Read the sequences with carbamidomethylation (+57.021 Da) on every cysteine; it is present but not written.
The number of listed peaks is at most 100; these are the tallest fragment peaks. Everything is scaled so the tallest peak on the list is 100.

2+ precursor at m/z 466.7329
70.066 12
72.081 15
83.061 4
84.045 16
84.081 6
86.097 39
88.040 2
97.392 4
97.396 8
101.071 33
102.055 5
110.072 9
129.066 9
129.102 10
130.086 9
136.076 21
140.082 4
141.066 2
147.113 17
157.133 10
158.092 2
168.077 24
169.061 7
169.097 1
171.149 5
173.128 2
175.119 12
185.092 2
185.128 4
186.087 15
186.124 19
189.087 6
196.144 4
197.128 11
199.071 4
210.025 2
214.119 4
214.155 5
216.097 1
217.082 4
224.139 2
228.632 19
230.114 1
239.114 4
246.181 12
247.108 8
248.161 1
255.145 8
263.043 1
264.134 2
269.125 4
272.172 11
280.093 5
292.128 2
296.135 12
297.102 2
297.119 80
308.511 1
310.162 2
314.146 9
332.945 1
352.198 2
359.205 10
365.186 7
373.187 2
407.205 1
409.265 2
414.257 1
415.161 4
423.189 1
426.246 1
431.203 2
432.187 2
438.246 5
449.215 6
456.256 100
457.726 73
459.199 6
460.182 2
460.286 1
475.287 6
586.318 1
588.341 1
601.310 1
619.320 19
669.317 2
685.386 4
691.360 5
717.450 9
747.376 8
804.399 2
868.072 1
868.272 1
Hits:
- QGQYPSPR [0.99]
Elemental formula: C40H61N13O13; Theoretical neutral mass: 931.4512 Da; Protein: Enoyl reductase (ER) domain-containing protein (PLOB_00011468, A0ABN8QZ56); Position in protein: 86-93; Measured neutral mass: 931.451 Da
Annotated peaks:
mz,ion
175.119,y_1+
272.172,y_2+
359.205,y_3+
456.256,y_4+
228.632,y_4++
619.320,y_5+
310.162,y_5++
747.376,y_6+
804.399,y_7+
186.087,b_2+
314.146,b_3+
255.145,y_2-NH3+
438.246,y_4-H2O+
601.310,y_5-H2O+
365.186,y_6-H2O++
168.077,b_2-H2O+
169.061,b_2-NH3+
296.135,b_3-H2O+
297.119,b_3-NH3+
459.199,b_4-H2O+
460.182,b_4-NH3+
101.071,a_1+
158.092,a_2+
457.726,precursor-H2O++
185.092,internal-PS
264.134,internal-QY-CO
292.128,internal-QY
70.066,P immonium
84.045,Q-NH3 immonium
136.076,Y immonium

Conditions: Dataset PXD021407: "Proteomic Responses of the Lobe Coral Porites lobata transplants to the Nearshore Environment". The material is from Porites lobata. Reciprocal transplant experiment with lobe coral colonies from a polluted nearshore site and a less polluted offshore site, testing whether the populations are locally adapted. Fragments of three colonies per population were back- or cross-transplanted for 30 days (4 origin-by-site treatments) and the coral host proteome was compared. Sample conditions: material: coral fragment; extract: host S9 post-mitochondrial protein fraction, tryptic digest. Cleaved with trypsin. Setup: Q Exactive, HCD.